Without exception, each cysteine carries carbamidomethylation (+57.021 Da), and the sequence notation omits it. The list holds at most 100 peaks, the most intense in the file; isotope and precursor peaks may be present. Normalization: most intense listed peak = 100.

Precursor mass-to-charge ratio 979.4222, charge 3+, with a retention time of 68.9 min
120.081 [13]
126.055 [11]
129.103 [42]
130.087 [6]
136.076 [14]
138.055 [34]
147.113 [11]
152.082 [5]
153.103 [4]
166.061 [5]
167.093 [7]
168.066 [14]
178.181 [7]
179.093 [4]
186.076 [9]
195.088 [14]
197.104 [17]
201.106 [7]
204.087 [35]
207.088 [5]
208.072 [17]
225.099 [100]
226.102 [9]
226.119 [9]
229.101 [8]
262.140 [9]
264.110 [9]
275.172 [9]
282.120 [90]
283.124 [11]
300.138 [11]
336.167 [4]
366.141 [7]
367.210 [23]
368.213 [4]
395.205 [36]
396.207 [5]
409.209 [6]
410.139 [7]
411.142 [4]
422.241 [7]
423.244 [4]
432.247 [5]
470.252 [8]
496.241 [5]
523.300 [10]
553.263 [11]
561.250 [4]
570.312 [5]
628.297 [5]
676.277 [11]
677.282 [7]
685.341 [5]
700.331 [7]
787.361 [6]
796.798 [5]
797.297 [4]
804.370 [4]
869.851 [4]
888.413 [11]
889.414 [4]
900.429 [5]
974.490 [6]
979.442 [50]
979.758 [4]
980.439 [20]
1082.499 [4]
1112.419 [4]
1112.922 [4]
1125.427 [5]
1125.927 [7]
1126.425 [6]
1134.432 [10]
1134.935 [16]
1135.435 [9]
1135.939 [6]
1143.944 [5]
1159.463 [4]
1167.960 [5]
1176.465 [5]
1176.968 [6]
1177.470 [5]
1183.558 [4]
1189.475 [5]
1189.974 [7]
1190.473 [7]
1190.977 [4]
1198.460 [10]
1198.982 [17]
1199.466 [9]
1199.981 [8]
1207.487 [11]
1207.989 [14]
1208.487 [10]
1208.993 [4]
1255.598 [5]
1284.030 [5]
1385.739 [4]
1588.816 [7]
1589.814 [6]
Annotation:
147.113  y1 +K
262.140  y2 +D
409.209  y3 +F
496.241  y4 +S
553.263  y5 +G
700.331  y6 +F
787.361  y7 +S
888.413  y8 +T
869.851  y15^2
1207.487  y21^2
225.099  b2 +SH
282.120  b3 +G
395.205  b4 +L
523.300  b5 +K
1255.598  b12
628.297  b12^2
129.103  y1-H2O
130.087  y1-NH3
1198.982  y21-NH3^2
207.088  b2-H2O
264.110  b3-H2O
197.104  a2
367.210  a4
167.093  int. HG-CO
195.088  int. HG
201.106  int. PM-CO
229.101  int. PM
300.138  int. PMA
561.250  int. PMAFN
676.277  int. PMAFND
120.081  imm. F
136.076  imm. Y
226.102  b2 iso1
283.124  b3 iso1
368.213  a4 iso1
396.207  b4 iso1
677.282  int. PMAFND iso1
889.414  y8 iso1
1207.989  y21^2 iso1
1208.487  y21^2 iso2
1208.993  y21^2 iso3
Proposed peptide: SHGLKPMAFNDGIYYNSDTSFGSFDK with a calcium ion in place of two protons (+37.947 Da) (unlocalised) (confidence 90%)

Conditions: Proteins were digested with trypsin. Fragment spectra were generated by HCD and measured on Orbitrap Fusion Lumos.